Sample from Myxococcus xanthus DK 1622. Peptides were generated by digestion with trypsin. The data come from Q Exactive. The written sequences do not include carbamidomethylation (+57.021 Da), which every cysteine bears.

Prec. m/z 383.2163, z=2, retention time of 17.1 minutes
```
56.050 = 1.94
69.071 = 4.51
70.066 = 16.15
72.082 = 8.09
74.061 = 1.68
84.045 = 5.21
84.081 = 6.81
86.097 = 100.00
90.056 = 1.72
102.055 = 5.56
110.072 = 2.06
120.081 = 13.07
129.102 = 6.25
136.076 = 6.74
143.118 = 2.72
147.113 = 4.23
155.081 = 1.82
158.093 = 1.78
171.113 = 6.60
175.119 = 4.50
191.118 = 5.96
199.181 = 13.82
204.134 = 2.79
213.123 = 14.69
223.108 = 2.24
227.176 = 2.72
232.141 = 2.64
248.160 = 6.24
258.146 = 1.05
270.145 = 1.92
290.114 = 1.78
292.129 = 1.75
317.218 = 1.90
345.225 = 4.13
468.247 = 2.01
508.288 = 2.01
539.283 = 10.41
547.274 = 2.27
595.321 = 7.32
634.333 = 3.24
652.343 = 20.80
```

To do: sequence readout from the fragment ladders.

The 2+ precursor at m/z 383.2163 corresponds to a neutral mass of 764.418 Da.

The y ions, taken from the C-terminus, build up from water plus a proton (19.018):
y1 175.119: +156.101 = R
y2 232.141: +57.022 = G
y3 345.225: +113.084 = L/I
y4 508.288: +163.063 = Y
y5 595.321: +87.033 = S
y6 652.343: +57.022 = G
From the final y ion to the whole peptide (MH+): 113.08 = L/I

b series, reading in from the N-terminus, initial value a proton (1.007):
b2 171.113: +170.106 = possibly A + V, or G + L/I (order not shown)
b3 258.146: +87.033 = S

Answer: the peptide is IGSYLGR, with calculated mass 764.418 Da. Caveat: nothing in these steps tells L from I.

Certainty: almost certain
Peaks accounted for: {"86.097": "imm L/I", "652.343": "y6", "595.321": "y5", "136.076": "imm Y", "171.113": "b2", "175.119": "y1", "345.225": "y3", "634.333": "y6-H2O", "143.118": "a2", "232.141": "y2", "508.288": "y4", "158.093": "y1-NH3", "258.146": "b3"}